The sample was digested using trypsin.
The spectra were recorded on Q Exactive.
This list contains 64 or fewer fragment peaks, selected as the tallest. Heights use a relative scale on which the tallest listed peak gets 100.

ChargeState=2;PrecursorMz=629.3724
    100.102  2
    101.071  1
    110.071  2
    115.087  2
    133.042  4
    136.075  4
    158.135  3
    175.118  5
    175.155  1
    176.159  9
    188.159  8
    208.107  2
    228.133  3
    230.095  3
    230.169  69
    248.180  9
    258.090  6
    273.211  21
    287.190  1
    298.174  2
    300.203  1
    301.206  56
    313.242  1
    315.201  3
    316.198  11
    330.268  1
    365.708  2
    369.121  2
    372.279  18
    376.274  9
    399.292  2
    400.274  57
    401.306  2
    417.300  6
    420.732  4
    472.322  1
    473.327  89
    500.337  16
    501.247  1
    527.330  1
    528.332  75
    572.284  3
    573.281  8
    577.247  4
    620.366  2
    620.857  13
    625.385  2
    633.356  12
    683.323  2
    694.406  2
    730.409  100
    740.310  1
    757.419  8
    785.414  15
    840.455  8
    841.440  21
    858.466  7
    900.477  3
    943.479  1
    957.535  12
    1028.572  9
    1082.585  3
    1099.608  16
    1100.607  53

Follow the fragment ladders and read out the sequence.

The 2+ precursor ion, m/z 629.3724, has neutral mass 1256.730 Da.

In the y series, reading runs from the C-terminus and begins at water plus a proton (19.018):
y1 376.274: +357.256 = K(+229.16)
y2 473.327: +97.053 = P
y3 633.356: +160.029 = C(+57.02)
y4 730.409: +97.053 = P
y5 858.466: +128.057 = Q
y6 957.535: +99.069 = V
What remains between the final y ion and the whole peptide (MH+)? 300.20 = A with the terminal +229.16

b ions, from the N-terminus, starting at a proton (1.007):
b1 301.206: +300.199 = A with the terminal +229.16
b2 400.274: +99.068 = V
b3 528.332: +128.058 = Q
b4 625.385: +97.053 = P
b5 785.414: +160.029 = C(+57.02)
From the final b ion to the full peptide (MH+, water subtracted): 454.31 = a gap that fits K(+229.16) + P (order open)

The peptide in the match is (tmt)-AVQPC(cam)PK(tmt), at 1256.732 Da by calculation.

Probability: 99%
Fragment ions: 730.409: y4+, 473.327: y2+, 528.332: b3+, 230.169: whole tag, 400.274: b2+, 301.206: b1+, 273.211: a1+, 841.440: y5-NH3+, 372.279: a2+, 500.337: a3+, 785.414: b5+, 620.857: precursor-NH3++, 633.356: y3+, 957.535: y6+, 376.274: y1+, 757.419: a5+, 858.466: y5+, 258.090: int. PC(cam), 133.042: Imm-C(cam), 230.095: int. PC(cam)-CO, 228.133: int. VQ, 365.708: y4++, 620.366: precursor-H2O++, 625.385: b4+, 101.071: Imm-Q